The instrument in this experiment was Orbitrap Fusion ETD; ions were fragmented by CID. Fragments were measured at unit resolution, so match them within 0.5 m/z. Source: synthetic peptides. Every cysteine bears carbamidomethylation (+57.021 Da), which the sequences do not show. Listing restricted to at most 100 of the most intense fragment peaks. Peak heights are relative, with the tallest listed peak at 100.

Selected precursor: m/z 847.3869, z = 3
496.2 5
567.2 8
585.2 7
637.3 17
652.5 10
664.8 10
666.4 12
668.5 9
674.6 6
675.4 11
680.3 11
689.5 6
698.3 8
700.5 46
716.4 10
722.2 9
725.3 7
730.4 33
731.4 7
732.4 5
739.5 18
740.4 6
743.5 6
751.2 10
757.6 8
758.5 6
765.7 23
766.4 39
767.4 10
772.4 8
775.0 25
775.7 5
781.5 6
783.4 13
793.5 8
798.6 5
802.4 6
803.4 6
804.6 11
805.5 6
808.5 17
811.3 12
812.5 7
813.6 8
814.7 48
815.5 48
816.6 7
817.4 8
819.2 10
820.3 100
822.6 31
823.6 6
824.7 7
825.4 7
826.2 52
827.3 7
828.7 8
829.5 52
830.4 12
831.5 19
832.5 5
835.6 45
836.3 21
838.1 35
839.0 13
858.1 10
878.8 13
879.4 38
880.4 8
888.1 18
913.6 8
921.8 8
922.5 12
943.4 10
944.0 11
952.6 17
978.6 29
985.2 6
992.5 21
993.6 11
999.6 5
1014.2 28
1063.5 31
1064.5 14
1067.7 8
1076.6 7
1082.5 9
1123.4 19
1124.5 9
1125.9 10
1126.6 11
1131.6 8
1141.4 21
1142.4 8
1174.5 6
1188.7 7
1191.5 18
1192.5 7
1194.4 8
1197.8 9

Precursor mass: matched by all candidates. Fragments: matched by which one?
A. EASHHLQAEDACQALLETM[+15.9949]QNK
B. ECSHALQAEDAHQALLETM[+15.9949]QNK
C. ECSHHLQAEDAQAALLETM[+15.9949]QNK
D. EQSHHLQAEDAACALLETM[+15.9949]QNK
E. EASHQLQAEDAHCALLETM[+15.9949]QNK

The answer is B. The number of matched b and y ions is 16 for A, 28 for B, 17 for C, 16 for D and 16 for E.

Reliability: 0.99
Fragment matches: 637.3 [y5], 766.4 [y6], 879.4 [y7], 992.5 [y8], 1063.5 [y9], 1191.5 [y10], 664.8 [y11^2], 700.5 [y12^2], 822.6 [y14^2], 858.1 [y15^2], 978.6 [y17^2], 1014.2 [y18^2], 1082.5 [y19^2], 585.2 [b5], 698.3 [b6], 826.2 [b7], 1141.4 [b10], 675.4 [b12^2], 739.5 [b13^2], 775.0 [b14^2], 831.5 [b15^2], 888.1 [b16^2], 952.6 [b17^2], 1076.6 [b19^2], 680.3 [b6-H2O], 1123.4 [b10-H2O], 1194.4 [b11-H2O], 666.4 [b12-H2O^2], 730.4 [b13-H2O^2], 767.4 [y6 13C], 827.3 [b7 13C], 993.6 [y8 13C], 1064.5 [y9 13C], 1124.5 [b10-H2O 13C], 1142.4 [b10 13C], 1192.5 [y10 13C]